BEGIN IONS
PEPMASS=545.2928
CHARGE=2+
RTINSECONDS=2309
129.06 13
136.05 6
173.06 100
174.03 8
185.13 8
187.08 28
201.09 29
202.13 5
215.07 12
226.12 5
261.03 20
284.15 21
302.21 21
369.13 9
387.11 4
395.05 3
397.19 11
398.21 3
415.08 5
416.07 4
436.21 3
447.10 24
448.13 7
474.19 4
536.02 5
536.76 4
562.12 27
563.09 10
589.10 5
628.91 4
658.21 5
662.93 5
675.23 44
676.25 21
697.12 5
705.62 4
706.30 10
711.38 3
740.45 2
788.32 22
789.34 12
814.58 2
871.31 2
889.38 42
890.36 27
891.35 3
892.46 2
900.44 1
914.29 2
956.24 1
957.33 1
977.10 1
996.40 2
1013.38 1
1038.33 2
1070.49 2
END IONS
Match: SLTLLDGENK, near certain
Molecular formula: C46H80N12O18; Theoretical neutral mass: 1088.5714 Da; Matched intensity: 75%; Cleavages seen: 6 of 9; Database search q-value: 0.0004; Measured neutral mass: 1088.571 Da; Order not fixed by the main ion series: S1-L2, G7-E8, N9-K10
Matched peaks:
129.06  y1-18
173.06  a2
201.09  b2
261.03  y2
284.15  b3-18
302.21  b3
387.11  a4
397.19  b4-18
398.21  b4-18 13C
415.08  b4
436.21  y8-18^2
447.10  y4
448.13  y4 13C
562.12  y5
563.09  y5 13C
658.21  y6-17
675.23  y6
676.25  y6 13C
788.32  y7
789.34  y7 13C
871.31  y8-18
889.38  y8
890.36  y8 13C

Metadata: This one is from Xenopus laevis. Sample details: material: egg extract; extract: biotinylated H3.3 N-terminal tail peptide pull-down, streptavidin beads. Digested with trypsin. Acquired on Orbitrap Fusion with HCD. Fragment masses are of low resolution, good to about 0.5 m/z.